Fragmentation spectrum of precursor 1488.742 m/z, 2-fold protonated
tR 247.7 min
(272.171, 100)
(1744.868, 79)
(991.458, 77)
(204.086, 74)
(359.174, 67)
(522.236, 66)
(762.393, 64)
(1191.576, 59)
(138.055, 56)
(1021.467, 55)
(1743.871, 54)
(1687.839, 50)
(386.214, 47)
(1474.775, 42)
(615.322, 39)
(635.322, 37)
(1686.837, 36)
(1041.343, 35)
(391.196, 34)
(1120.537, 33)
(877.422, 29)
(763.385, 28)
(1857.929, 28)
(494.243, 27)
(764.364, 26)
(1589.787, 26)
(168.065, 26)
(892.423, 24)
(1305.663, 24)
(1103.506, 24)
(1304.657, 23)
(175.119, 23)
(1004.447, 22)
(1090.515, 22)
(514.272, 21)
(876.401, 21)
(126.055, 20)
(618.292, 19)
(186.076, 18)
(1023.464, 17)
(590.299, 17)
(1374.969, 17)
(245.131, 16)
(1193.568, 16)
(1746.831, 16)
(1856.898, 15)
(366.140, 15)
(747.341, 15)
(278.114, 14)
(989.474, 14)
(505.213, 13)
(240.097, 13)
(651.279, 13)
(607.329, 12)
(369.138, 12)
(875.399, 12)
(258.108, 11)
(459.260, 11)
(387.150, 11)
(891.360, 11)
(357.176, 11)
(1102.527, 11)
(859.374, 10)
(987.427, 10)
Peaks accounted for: 175.119 is y1 +R, 272.171 is y2 +P, 386.214 is y3 +N, 514.272 is y4 +Q, 615.322 is y5 +T, 762.393 is y6 +F, 877.422 is y7 +D, 991.458 is y8 +N, 1090.515 is y9 +V, 1191.576 is y10 +T, 1304.657 is y11 +I, 1474.775 is y13 +GL, 1589.787 is y14 +D, 1686.837 is y15 +P, 1743.871 is y16 +G, 245.131 is b2 +ML, 359.174 is b3 +N, 522.236 is b4 +Y, 635.322 is b5 +I, 764.364 is b6 +E, 892.423 is b7 +Q, 1021.467 is b8 +E, 1120.537 is b9 +V, 505.213 is b4-17, 618.292 is b5-17, 747.341 is b6-17, 875.399 is b7-17, 1004.447 is b8-17, 1102.527 is b9-18, 1103.506 is b9-17, 494.243 is a4, 607.329 is a5, 240.097 is int(EQ-18), 258.108 is int(EQ), 278.114 is int(NY), 357.176 is int(QEV), 369.138 is int(EQE-18), 387.150 is int(EQE), 391.196 is int(LNY), 1305.663 is y11 M+1, 1687.839 is y15 M+1, 1744.868 is y16 M+1
Matches:
  MLNYIEQEVIGPDGLITVNDFTQNPR 99%
Elemental formula: C131H206N34O43S
Calculated mass: 2975.4699 Da
Cleavages seen: 23 of 25
Protein match: Ropporin-1B (ROPN1B, Q9BZX4)
Order not shown by the fragments: M1-L2, G14-L15

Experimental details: This sample is of Homo sapiens origin. Conditions of this sample: material: ejaculated spermatozoa. Peptides were generated by digestion with trypsin. Fragmentation: HCD.